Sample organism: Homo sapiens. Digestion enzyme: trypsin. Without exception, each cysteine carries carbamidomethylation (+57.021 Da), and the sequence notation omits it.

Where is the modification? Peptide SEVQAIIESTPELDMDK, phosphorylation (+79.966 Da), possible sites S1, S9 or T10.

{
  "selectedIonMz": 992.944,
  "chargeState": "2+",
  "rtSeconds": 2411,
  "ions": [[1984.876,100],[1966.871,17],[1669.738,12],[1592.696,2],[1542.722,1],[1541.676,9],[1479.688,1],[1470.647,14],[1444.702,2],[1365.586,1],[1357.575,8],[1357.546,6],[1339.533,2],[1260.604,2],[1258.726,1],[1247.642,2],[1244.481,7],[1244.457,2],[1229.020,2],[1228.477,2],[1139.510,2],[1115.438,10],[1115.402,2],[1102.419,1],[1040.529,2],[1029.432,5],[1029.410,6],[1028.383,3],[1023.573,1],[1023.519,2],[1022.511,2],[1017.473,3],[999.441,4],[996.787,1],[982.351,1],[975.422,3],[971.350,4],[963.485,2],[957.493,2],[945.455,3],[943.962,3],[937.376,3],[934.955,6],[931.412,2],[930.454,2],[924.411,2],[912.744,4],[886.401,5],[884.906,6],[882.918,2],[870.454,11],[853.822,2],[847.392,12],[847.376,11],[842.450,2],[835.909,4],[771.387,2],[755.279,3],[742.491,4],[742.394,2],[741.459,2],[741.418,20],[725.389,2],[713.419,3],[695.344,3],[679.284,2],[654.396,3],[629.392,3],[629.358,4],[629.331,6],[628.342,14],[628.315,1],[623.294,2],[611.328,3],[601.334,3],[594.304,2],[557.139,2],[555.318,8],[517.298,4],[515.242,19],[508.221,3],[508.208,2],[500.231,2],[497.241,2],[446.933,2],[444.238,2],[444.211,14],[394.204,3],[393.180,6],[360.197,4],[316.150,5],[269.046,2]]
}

The residue carrying it is T10: SEVQAIIEST[+79.9663]PELDMDK. Judged by b9 at 957.493 and y8 at 1028.383, the fit is to T10 and not to S9. b5 at 515.242, b6 at 628.342 and b7 at 741.418: consistent with T10, not with S1.

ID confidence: 0.95
Could also be: SEVQAIIES[+79.9663]TPELDMDK, 0.05
Assigned peaks, taking the likeliest candidate: 316.150 b3; 393.180 y3; 444.211 b4; 497.241 b5-H2O; 508.208 y4; 515.242 b5; 628.342 b6; 679.284 y11²⁺; 713.419 a7; 741.418 b7; 835.909 y15-H3PO4²⁺; 847.392 y7; 870.454 b8; 884.906 y15²⁺; 943.962 precursor-H3PO4²⁺; 957.493 b9; 1017.473 y9-H3PO4; 1028.383 y8; 1040.529 b10-H3PO4; 1115.438 y9; 1244.481 y10; 1339.533 y11-H2O; 1357.546 y11; 1470.647 y12; 1541.676 y13; 1592.696 b14; 1669.738 y14; 1984.876 precursor